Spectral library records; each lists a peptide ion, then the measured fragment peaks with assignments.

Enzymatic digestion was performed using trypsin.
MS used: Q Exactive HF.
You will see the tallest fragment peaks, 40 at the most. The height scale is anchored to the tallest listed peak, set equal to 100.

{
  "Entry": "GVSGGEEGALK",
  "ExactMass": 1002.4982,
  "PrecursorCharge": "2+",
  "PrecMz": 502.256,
  "ions": [[117.065, 5, "int SG-CO"], [127.086, 4], [129.102, 100, "a2"], [130.086, 4, "y1-NH3"], [145.060, 9, "int SG"], [147.112, 9, "y1"], [149.044, 5], [155.081, 5], [157.097, 28, "b2"], [167.055, 5], [171.076, 4], [175.118, 4], [187.071, 4, "int GE"], [189.087, 4], [202.081, 4, "int SGG"], [211.382, 5], [217.082, 5], [244.128, 4, "b3"], [260.196, 7, "y2"], [281.049, 3], [299.061, 13], [331.232, 3, "y3"], [344.978, 5], [359.027, 3], [388.254, 12, "y4"], [415.034, 5], [484.253, 3], [493.247, 3, "precursor-H2O^2+"], [517.297, 12, "y5"], [570.212, 6], [588.223, 5], [632.311, 4], [646.336, 4, "y6"], [701.307, 2], [703.359, 16, "y7"], [729.363, 5], [760.380, 21, "y8"], [786.388, 8], [829.392, 3], [847.412, 55, "y9"]]
}
Reliability: 0.99